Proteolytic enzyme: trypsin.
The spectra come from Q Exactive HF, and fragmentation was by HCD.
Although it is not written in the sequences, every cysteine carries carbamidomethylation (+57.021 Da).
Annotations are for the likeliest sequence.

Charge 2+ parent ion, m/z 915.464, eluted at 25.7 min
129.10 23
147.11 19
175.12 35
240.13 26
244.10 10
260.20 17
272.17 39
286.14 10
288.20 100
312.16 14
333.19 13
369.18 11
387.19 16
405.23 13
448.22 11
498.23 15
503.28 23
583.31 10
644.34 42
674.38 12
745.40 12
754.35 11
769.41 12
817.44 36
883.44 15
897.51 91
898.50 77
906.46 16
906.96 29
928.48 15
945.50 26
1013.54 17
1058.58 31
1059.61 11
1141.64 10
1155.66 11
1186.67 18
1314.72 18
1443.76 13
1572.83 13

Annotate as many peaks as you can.
| m/z | ion |
|---|---|
| 147.11 | y1 |
| 260.20 | y2 |
| 503.28 | y4 |
| 817.44 | y7 |
| 945.50 | y8 |
| 1058.58 | y9 |
| 1314.72 | y11 |
| 1443.76 | y12 |
| 387.19 | b3 |
| 129.10 | y1-18 |
| 928.48 | y8-17 |
| 240.13 | b2-18 |
| 369.18 | b3-18 |
| 498.23 | b8-18^2 |
| 906.46 | prec-18^2 |
| 906.96 | prec-17^2 |

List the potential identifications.
EKEEQQLQSNINELK (very strong)

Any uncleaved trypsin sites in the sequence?
Cleavage did not occur after K2; the total is 1.

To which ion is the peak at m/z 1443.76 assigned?
The signal at m/z 1443.76 is annotated y12: the last 12 residues (EQQLQSNINELK), charge 1+.